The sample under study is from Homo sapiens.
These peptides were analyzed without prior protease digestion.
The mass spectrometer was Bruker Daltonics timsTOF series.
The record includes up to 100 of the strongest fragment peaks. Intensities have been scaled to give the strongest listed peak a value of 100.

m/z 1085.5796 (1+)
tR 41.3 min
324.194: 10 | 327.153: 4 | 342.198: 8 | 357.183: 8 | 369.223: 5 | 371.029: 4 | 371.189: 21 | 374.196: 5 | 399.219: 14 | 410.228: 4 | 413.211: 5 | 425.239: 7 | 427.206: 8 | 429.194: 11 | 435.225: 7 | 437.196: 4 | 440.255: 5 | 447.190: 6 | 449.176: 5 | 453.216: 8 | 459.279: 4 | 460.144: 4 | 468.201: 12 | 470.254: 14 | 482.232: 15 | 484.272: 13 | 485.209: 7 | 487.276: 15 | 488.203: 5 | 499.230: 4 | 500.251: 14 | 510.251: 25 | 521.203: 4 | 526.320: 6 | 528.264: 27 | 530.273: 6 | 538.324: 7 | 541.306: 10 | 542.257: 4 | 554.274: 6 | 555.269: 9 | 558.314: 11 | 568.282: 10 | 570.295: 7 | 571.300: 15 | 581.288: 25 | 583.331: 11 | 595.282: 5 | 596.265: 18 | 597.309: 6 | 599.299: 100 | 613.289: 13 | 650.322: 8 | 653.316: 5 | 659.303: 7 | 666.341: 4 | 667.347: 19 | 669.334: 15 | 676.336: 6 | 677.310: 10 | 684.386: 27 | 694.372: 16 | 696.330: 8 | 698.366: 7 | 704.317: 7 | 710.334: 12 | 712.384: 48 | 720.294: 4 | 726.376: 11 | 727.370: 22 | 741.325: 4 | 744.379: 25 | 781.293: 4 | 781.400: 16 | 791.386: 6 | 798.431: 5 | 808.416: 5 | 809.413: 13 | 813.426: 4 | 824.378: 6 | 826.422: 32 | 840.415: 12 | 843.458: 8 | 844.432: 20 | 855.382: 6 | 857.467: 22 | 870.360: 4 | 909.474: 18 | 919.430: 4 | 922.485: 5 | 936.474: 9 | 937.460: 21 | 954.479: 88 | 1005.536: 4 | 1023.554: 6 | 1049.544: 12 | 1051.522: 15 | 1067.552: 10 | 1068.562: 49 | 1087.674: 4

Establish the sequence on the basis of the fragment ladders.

The precursor at m/z 1085.5796 with charge 1+ has a neutral mass of 1084.572 Da.

y ladder (C-terminus first), start = water + proton (19.018):
y(n) 374.196: +355.178 = a gap, not read here
y(n) 487.276: +113.080 = L/I
y(n) 558.314: +71.038 = A
y(n) 744.379: +186.065 = a mass that would fit W, or A + D, or E + G
y(n) 857.467: +113.088 = L/I
Step from the final y ion to the whole peptide (MH+): 228.11 = a mass that would fit D + L/I, or E + V, or M + P

b-ion ladder, read starting at the N-terminus, from a single proton (1.007):
b(n) 342.198: +341.191 = a gap, not read here
b(n) 399.219: +57.021 = G
b(n) 528.264: +129.045 = E
b(n) 599.299: +71.035 = A
b(n) 712.384: +113.085 = L/I
b(n) 826.422: +114.038 = N
b(n) 954.479: +128.057 = Q
Remaining mass between the last b ion and MH+ - H2O: 113.09 = L/I

Sequence with mass gaps: [gap 228.11]LGEALNQL. L is written for L/I.

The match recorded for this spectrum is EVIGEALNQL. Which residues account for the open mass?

228.11: EV, 228.111 by calculation
Total: 1084.576 Da calculated, 1084.572 Da from the precursor.

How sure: high
Peak identities: {"342.198": "b3+", "371.189": "internal IGEA", "374.196": "y3+", "399.219": "b4+", "487.276": "y4+", "510.251": "b5-H2O+", "528.264": "b5+", "541.306": "y5-NH3+", "558.314": "y5+", "571.300": "a6+", "581.288": "b6-H2O+", "599.299": "b6+", "669.334": "y6-H2O+", "684.386": "a7+", "694.372": "b7-H2O+", "712.384": "b7+", "726.376": "y7-H2O+", "727.370": "y7-NH3+", "744.379": "y7+", "798.431": "a8+", "808.416": "b8-H2O+", "809.413": "b8-NH3+", "826.422": "b8+", "840.415": "y8-NH3+", "857.467": "y8+", "936.474": "b9-H2O+", "937.460": "b9-NH3+", "954.479": "b9+", "1067.552": "parent-H2O+", "1068.562": "parent-NH3+"}